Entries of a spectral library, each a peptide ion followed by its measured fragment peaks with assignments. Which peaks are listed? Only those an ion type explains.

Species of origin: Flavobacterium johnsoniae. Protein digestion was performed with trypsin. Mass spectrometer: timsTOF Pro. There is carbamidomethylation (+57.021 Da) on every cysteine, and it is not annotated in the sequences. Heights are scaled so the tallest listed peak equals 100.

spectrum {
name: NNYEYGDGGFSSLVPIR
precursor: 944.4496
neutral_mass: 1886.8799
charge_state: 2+
m/z: 278.11 Int.: 7 <int NY>
m/z: 385.26 Int.: 100 <y3>
m/z: 392.16 Int.: 10 <b3>
m/z: 484.32 Int.: 15 <y4>
m/z: 521.19 Int.: 39 <b4>
m/z: 684.27 Int.: 10 <b5>
m/z: 684.45 Int.: 19 <y6>
m/z: 771.47 Int.: 26 <y7>
m/z: 830.40 Int.: 8 <y15^2+>
m/z: 918.54 Int.: 7 <y8>
m/z: 953.34 Int.: 7 <b9-NH3>
m/z: 1032.58 Int.: 15 <y10>
m/z: 1204.64 Int.: 18 <y12>
m/z: 1367.69 Int.: 23 <y13>
m/z: 1496.73 Int.: 6 <y14>
}
Confidence: high

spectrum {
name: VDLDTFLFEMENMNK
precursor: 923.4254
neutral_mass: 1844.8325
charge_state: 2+
m/z: 392.19 Int.: 12 <y3>
m/z: 443.22 Int.: 21 <b4>
m/z: 506.25 Int.: 24 <y4>
m/z: 526.24 Int.: 22 <b5-H2O>
m/z: 544.27 Int.: 19 <b5>
m/z: 635.28 Int.: 21 <y5>
m/z: 663.34 Int.: 12 <a6>
m/z: 673.31 Int.: 38 <b6-H2O>
m/z: 691.33 Int.: 44 <b6>
m/z: 766.33 Int.: 60 <y6>
m/z: 786.41 Int.: 11 <b7-H2O>
m/z: 804.42 Int.: 35 <b7>
m/z: 895.36 Int.: 66 <y7>
m/z: 933.46 Int.: 13 <b8-H2O>
m/z: 1042.43 Int.: 87 <y8>
m/z: 1155.52 Int.: 77 <y9>
m/z: 1845.84 Int.: 100 <precursor>
}
Confidence: high